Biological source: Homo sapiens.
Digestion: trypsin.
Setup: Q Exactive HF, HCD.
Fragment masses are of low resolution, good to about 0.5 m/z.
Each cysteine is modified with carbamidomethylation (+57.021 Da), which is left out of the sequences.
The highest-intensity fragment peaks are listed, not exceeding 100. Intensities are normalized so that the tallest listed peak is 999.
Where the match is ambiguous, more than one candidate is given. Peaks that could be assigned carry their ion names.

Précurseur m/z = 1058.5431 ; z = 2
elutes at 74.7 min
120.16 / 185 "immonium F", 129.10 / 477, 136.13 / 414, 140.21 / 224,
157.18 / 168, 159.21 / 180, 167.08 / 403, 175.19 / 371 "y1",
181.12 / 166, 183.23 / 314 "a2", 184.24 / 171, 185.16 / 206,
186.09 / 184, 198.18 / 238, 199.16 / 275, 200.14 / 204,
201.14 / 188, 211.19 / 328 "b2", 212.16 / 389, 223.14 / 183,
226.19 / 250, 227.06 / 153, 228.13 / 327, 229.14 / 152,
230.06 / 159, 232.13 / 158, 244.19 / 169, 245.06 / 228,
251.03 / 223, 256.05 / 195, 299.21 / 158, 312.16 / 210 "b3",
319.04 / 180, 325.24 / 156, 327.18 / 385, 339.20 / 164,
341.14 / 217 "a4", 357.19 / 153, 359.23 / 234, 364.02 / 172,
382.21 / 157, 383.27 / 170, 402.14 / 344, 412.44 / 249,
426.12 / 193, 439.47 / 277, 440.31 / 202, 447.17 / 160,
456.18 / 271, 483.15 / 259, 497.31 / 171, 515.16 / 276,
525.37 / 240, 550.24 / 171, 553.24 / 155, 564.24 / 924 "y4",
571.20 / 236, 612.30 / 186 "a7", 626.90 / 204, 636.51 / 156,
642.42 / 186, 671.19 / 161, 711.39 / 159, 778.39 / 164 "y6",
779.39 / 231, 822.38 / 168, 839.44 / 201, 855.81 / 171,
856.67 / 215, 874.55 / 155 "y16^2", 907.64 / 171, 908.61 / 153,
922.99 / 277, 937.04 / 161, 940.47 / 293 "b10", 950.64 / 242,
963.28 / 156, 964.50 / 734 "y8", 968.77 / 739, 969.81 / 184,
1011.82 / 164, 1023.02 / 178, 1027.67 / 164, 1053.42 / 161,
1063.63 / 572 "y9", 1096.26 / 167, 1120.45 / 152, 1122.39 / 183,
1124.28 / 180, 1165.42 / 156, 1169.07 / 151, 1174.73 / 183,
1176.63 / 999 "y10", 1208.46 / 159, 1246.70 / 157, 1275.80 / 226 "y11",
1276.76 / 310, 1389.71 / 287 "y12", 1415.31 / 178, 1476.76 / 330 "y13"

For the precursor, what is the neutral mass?
Mass (neutral) 2115.072 Da, computed as (m/z − 1.00728) × 2.

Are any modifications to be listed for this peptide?
None.

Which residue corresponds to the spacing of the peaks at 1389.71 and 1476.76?
Peak-to-peak difference 87.05; matches serine (S), residue mass 87.03.

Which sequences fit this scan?
IPTGAEASNVLVGEVDFLER
Reliability: 0.99
Other possibilities: none

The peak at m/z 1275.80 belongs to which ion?
The peak at m/z 1275.80 is the ion y11, which here means the last 11 residues (VLVGEVDFLER), charge 1+.

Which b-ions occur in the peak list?
b2, b3 and b10.

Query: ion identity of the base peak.
At m/z 1176.63 the ion is y10, which denotes the last 10 residues (LVGEVDFLER), charge 1+.